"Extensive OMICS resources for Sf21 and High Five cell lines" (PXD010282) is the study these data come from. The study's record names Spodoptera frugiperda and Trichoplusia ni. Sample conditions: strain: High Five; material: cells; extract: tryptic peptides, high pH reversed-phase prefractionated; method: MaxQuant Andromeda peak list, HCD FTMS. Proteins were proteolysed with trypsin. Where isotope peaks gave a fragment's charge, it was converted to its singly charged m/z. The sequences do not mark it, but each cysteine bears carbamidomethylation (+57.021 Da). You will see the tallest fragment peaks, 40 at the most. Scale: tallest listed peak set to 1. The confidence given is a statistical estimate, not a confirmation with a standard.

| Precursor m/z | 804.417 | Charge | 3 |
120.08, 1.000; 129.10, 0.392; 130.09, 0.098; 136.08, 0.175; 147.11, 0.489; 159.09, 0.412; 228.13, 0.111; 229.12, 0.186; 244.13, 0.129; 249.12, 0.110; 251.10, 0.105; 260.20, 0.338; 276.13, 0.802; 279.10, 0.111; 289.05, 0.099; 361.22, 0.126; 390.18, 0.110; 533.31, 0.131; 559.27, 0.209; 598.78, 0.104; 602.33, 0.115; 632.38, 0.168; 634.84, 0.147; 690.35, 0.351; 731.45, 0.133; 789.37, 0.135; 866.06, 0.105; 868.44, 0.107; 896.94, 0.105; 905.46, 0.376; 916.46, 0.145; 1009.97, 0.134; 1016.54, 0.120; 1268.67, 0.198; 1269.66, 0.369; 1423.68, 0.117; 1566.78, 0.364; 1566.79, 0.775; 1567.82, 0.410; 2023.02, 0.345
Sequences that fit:
1) AGFINVDKPSNPSSHEVVSWIK (confidence 90%)
Intensity explained: 65%; Backbone bonds with an ion: 10 of 21; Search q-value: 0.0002; Neutral mass: 2410.229 Da; Residues the ladder does not order: A1-F3, N5-V6, D7-K8, P9-N11, P12-E16, S19-W20
Explained peaks:
120.08, 1.000 <immonium F>; 129.10, 0.392 <y(1)-H2O>; 130.09, 0.098 <y(1)-NH3>; 136.08, 0.175 <unassigned>; 147.11, 0.489 <y(1)>; 159.09, 0.412 <immonium W>; 228.13, 0.111 <int(IN)>; 229.12, 0.186 <int(EV)>; 244.13, 0.129 <int(DK)>; 249.12, 0.110 <unassigned>; 251.10, 0.105 <unassigned>; 260.20, 0.338 <y(2)>; 276.13, 0.802 <b(3)>; 279.10, 0.111 <unassigned>; 289.05, 0.099 <unassigned>; 361.22, 0.126 <unassigned>; 390.18, 0.110 <unassigned>; 533.31, 0.131 <y(4)>; 559.27, 0.209 <unassigned>; 598.78, 0.104 <unassigned>; 602.33, 0.115 <b(6)>; 632.38, 0.168 <y(5)>; 634.84, 0.147 <y(11)^2>; 690.35, 0.351 <unassigned>; 731.45, 0.133 <y(6)>; 789.37, 0.135 <unassigned>; 866.06, 0.105 <unassigned>; 868.44, 0.107 <unassigned>; 896.94, 0.105 <y(16)-NH3^2>; 905.46, 0.376 <y(16)^2>; 916.46, 0.145 <unassigned>; 1009.97, 0.134 <unassigned>; 1016.54, 0.120 <unassigned>; 1268.67, 0.198 <y(11)>; 1269.66, 0.369 <unassigned>; 1423.68, 0.117 <unassigned>; 1566.78, 0.364 <unassigned>; 1566.79, 0.775 <y(14)>; 1567.82, 0.410 <unassigned>; 2023.02, 0.345 <y(18)>